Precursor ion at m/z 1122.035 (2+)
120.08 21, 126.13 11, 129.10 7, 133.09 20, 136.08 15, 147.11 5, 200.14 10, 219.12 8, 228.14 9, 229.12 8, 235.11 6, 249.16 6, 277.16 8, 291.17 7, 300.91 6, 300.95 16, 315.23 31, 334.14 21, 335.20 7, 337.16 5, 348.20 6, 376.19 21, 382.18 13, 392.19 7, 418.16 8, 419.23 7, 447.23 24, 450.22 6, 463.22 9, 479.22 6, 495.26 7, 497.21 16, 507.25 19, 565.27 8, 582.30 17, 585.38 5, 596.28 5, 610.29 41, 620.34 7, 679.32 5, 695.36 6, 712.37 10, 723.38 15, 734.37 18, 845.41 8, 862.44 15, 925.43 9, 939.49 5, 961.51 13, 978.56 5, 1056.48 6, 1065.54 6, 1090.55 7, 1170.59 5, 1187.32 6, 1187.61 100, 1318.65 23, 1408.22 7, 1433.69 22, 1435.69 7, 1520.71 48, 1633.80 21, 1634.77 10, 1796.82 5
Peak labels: y1 +K 147.11, y3 +TS 335.20, y4 +D 450.22, y5 +G 507.25, y6 +L 620.34, y7 +N 734.37, y8 +Q 862.44, y9 +V 961.51, y10 +E 1090.55, y11 +P 1187.61, y12 +M 1318.65, y13 +D 1433.69, y14 +S 1520.71, y15 +L 1633.80, b2 +LD 229.12, b3 +F 376.19, b4 +A 447.23, b5 +Y 610.29, b6 +L 723.38, b8 +SD 925.43, b9 +M 1056.48, y1-H2O 129.10, y8-NH3 845.41, y11-NH3 1170.59, a3 348.20, a4 419.23, a5 582.30, int. VQ-CO 200.14, int. FA 219.12, int. VQ 228.14, int. AY 235.11, int. YL-CO 249.16, int. YL 277.16, int. DFA 334.14, int. FAY 382.18, int. YLSD 479.22, int. FAYL 495.26, int. DFAY 497.21, immonium F 120.08, immonium Y 136.08
Plausible peptides: {"LDFAYLSDMPEVQNLGDTSK": 0.90}
Molecular formula: C98H151N23O35S | Share of listed intensity explained: 75% | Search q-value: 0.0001 | Source protein: Isoleucine--tRNA ligase (ileS, A0A9Q3SZE9) | Position in protein: 778-797 | Protein's organism: Leuconostoc gasicomitatum | Order not shown by the fragments: L1-D2, T18-S19

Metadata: The sample: material: bacterial cells; medium: meat simulation medium; time: exponential growth phase. Digestion enzyme: trypsin. For these measurements the instrument was Q Exactive HF-X and fragmentation was done by HCD.